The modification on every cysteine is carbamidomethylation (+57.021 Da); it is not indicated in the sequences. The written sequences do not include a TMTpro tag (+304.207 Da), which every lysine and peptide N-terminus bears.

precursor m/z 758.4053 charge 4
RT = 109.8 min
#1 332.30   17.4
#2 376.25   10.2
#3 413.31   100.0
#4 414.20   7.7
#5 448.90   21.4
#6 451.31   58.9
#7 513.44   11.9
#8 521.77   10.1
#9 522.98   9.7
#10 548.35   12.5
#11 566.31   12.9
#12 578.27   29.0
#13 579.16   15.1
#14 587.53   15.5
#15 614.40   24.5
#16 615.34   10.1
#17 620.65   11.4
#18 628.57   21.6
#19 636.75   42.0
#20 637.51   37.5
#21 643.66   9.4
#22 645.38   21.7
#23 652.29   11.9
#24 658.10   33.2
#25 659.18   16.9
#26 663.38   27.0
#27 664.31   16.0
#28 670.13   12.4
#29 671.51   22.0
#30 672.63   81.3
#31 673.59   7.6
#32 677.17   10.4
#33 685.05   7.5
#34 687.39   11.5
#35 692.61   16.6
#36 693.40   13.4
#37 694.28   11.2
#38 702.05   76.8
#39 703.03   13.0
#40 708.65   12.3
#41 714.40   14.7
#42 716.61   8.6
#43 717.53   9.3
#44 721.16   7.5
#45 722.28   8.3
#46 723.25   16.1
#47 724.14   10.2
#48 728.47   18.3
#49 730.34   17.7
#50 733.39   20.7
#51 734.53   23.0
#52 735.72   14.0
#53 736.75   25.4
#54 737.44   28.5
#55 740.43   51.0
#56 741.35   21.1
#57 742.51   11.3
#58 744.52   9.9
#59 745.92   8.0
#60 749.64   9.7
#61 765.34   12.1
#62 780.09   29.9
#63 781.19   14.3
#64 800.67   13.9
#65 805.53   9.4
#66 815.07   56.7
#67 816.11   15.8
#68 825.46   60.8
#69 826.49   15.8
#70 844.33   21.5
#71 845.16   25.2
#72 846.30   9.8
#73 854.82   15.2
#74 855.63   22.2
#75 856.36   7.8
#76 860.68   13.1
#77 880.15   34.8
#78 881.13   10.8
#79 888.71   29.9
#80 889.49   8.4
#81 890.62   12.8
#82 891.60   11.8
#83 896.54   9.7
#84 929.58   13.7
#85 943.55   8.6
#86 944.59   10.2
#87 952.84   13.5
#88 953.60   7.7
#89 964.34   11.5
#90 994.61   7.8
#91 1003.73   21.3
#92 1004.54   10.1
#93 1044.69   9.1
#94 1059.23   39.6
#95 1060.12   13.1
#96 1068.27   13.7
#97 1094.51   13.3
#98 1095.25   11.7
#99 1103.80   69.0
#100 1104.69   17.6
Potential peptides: {"LEWPLTEVAEGVFETEAPGGYK": "99%"}
Mods: only the fixed ones | Elemental formula: C128[13C]14H214N26[15N]4O42 | Monoisotopic mass: 3029.5883 Da | Error: +1.3 ppm | Cleavages seen: 15 of 21 | From protein: Glyoxalase domain-containing protein 4 (GLOD4, Q9HC38) | Protein positions: 118-139 | Neutral mass: 3029.592 Da | Order not shown by the fragments: L1-W3, P4-L5, T6-E7, G11-V12, E14-T15
Peak identities: 451.31: y1 | 614.40: y2 | 671.51: y3 | 728.47: y4 | 825.46: y5 | 413.31: y5^2+ | 896.54: y6 | 702.05: y10^2+ | 780.09: y12^2+ | 880.15: y14^2+ | 929.58: y15^2+ | 733.39: b3 | 943.55: b5 | 672.63: b9^2+ | 815.07: b12^2+ | 888.71: b13^2+ | 1003.73: b15^2+ | 1068.27: b16^2+ | 1103.80: b17^2+ | 1059.23: b16-H2O^2+ | 1044.69: b6 or y17^2+ | 615.34: y2 isotope | 826.49: y5 isotope

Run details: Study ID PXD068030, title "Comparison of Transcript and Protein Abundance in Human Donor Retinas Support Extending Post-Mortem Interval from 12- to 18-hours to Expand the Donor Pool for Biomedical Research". Origin (species): Homo sapiens. Sample conditions: material: retina (macular punch inferior to fovea); mixed in multiplex: post-mortem interval 12 h and 18 h, 7 donors; fraction: high pH fraction 27% acetonitrile. The digestion used trypsin. Instrument: Orbitrap Eclipse; fragmentation: CID. Fragment masses are of low resolution, good to about 0.5 m/z.